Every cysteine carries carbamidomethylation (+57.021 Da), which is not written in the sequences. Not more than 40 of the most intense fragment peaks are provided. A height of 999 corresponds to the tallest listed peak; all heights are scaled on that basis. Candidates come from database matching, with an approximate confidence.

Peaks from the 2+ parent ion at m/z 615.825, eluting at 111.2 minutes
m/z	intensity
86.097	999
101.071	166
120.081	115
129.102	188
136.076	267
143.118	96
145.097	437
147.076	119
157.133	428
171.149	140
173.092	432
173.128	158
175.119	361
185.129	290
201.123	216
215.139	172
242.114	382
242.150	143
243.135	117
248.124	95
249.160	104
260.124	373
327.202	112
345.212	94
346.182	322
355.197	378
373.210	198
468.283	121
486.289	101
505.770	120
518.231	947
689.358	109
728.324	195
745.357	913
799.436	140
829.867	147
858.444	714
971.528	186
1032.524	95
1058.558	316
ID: TASLLQVGDGNR
ID confidence: 99%
Monoisotopic mass: 1229.6364 Da | Bond coverage: 7 of 11 | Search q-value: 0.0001 | Measured neutral mass: 1229.635 Da | Order not shown by the fragments: T1-A2, Q6-V7, G8-D9, G10-N11
Peaks accounted for: {"175.12": "y1", "346.18": "y3", "518.23": "y5", "745.36": "y7", "858.44": "y8", "971.53": "y9", "1058.56": "y10", "173.09": "b2", "260.12": "b3", "373.21": "b4", "486.29": "b5", "242.11": "b3-H2O", "355.20": "b4-H2O", "468.28": "b5-H2O", "145.10": "a2", "345.21": "a4", "173.13": "internal SL-CO", "201.12": "internal SL", "242.15": "internal LQ", "86.10": "immonium L/I", "101.07": "immonium Q"}

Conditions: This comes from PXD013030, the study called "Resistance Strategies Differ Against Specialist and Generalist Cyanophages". Experimental condition: organism: Synechococcus; treatment: cyanophage infection. Digest: trypsin. Spectra were recorded on Q Exactive using HCD fragmentation.